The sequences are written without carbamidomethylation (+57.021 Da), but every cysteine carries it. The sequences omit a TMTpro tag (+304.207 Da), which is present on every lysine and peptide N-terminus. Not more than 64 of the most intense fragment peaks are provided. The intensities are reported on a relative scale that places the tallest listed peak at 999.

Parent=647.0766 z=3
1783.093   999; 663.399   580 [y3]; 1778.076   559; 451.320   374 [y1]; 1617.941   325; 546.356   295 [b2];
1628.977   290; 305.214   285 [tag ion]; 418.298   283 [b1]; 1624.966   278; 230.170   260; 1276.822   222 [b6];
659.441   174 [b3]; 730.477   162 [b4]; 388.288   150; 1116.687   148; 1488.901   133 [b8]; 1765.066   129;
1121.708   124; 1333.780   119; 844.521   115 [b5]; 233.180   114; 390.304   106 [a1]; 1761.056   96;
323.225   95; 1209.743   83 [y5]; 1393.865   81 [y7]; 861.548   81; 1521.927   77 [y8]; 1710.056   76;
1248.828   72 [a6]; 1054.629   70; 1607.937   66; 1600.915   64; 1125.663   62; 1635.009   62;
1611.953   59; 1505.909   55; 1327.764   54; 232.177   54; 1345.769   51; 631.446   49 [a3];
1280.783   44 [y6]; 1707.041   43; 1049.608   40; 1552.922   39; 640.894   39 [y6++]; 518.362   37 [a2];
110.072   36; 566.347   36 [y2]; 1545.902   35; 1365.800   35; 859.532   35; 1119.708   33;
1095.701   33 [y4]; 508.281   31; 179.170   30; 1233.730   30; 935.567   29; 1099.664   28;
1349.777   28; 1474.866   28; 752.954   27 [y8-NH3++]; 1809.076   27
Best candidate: LQLANKPDK
Assignment confidence: very high
PTMs: only the fixed ones
Elemental formula: C69[13C]21H154N16[15N]6O23
Theoretical neutral mass: 1938.2084 Da
Explained intensity: 40%
Protein's organism: Python bivittatus
Neutral mass: 1938.208 Da
Residues whose order the peaks leave open: none

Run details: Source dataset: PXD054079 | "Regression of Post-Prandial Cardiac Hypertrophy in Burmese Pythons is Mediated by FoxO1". Sample species: Python bivittatus. Sample conditions: material: heart ventricle tissue; mixed: pooled feeding timepoints (TMT multiplex). Peptides were generated by digestion with trypsin. Recorded on Q Exactive HF-X. Charge deconvolution was applied to those fragments whose charge was readable.